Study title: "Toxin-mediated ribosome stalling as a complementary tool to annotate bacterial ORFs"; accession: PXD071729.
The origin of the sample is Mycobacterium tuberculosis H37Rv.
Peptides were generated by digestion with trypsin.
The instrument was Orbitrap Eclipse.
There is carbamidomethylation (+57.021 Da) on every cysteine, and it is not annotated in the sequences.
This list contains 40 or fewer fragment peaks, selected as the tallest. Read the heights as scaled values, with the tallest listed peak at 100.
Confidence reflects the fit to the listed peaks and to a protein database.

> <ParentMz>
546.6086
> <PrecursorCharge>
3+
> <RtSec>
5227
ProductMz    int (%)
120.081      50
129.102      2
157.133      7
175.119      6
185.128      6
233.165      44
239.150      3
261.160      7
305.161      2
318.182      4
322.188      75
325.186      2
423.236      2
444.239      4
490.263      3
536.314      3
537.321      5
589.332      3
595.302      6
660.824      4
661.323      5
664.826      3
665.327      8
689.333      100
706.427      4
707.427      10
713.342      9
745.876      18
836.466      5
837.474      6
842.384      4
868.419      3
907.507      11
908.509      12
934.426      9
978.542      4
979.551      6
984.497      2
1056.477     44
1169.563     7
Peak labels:
mz,ion
175.119,y1 +R
322.188,y2 +F
665.327,y5 +EVD
934.426,y8 +PGD
595.302,y10++ +VR
660.824,y11++ +M
689.333,y12++ +G
745.876,y13++ +L
261.160,b2 +FL
318.182,b3 +G
305.161,y2-NH3
233.165,a2
444.239,internal GMVR
120.081,F immonium
661.323,y11++ iso1
Call: FLGMVRPGDEVDFR
Confidence in the match: very high, 99%
Other candidates: none
Modifications: none
Formula: C73H112N20O21S
Precursor error: +0.5 ppm
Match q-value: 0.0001
Species: Mycobacterium tuberculosis
Precursor neutral mass: 1636.804 Da
Residues whose order the peaks leave open: V5-R6, P7-D9, E10-D12